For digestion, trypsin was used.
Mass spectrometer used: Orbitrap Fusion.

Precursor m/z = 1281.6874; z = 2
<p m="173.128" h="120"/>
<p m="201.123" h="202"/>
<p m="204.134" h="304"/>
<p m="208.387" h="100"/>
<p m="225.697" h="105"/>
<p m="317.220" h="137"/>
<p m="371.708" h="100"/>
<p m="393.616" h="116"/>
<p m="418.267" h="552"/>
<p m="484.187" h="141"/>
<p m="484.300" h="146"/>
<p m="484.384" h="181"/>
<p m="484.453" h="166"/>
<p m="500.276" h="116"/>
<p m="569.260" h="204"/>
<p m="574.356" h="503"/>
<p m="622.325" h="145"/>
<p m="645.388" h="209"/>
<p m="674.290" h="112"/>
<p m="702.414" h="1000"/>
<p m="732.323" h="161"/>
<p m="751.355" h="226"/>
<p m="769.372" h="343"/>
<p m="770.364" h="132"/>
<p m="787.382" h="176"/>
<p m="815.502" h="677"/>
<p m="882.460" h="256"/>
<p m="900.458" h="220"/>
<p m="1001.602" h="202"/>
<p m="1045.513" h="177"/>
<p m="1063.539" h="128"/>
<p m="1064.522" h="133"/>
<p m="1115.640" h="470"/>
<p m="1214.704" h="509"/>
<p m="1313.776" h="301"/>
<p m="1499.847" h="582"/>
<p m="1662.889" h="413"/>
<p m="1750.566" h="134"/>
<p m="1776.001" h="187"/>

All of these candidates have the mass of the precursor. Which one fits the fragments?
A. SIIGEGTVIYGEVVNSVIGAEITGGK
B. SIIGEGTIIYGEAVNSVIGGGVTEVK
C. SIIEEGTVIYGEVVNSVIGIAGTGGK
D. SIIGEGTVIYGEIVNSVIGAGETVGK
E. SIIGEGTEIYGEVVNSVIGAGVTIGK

Candidate E, SIIGEGTEIYGEVVNSVIGAGVTIGK.

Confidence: almost certain
Fragment annotation: [(702.414, "y(8)+"), (815.502, "y(9)+"), (1499.847, "y(16)+"), (418.267, "y(4)+"), (1214.704, "y(13)+"), (574.356, "y(6)+"), (1115.640, "y(12)+"), (1662.889, "y(17)+"), (769.372, "b(8)-H2O+"), (204.134, "y(2)+"), (1313.776, "y(14)+"), (882.460, "b(9)-H2O+"), (900.458, "b(9)+"), (645.388, "y(7)+"), (201.123, "b(2)+"), (1001.602, "y(11)+"), (1776.001, "y(18)+"), (1045.513, "b(10)-H2O+"), (787.382, "b(8)+"), (317.220, "y(3)+"), (1063.539, "b(10)+"), (173.128, "a(2)+"), (500.276, "b(5)+")]